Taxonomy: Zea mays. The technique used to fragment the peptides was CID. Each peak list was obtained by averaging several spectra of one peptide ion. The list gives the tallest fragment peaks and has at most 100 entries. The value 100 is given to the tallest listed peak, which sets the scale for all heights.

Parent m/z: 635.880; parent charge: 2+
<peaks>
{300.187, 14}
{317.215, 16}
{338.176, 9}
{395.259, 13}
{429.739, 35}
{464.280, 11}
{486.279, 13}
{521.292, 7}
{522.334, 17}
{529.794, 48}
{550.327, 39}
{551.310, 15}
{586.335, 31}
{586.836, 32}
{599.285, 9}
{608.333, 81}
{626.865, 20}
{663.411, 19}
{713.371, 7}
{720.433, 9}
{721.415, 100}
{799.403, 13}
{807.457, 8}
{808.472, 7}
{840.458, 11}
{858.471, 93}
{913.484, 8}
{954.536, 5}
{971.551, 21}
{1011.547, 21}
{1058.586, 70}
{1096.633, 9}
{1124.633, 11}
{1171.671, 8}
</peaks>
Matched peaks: y7 721.415; y8 858.471; y6 608.333; y10 1058.586; y10²⁺ 529.794; b5 550.327; y8²⁺ 429.739; y11²⁺ M+1 586.836; y11²⁺ 586.335; b10 1011.547; y9 971.551; precursor-H2O²⁺ 626.865; b6 663.411; a5 522.334; y3 317.215; y5 551.310; b3 300.187; y9²⁺ 486.279; b4-H2O 395.259; b11 1124.633; y8-H2O 840.458; y4 464.280; int. SLH 338.176; a11 1096.633; b7 720.433; b8 807.457; y11 1171.671; b8 M+1 808.472; b9 954.536
Best candidate: VLSLHLGSFGLK [confident]
Mods: none; Elemental formula: C60H99N15O15; Theoretical neutral mass: 1269.7445 Da; Share of listed intensity explained: 95%; Order not shown by the fragments: none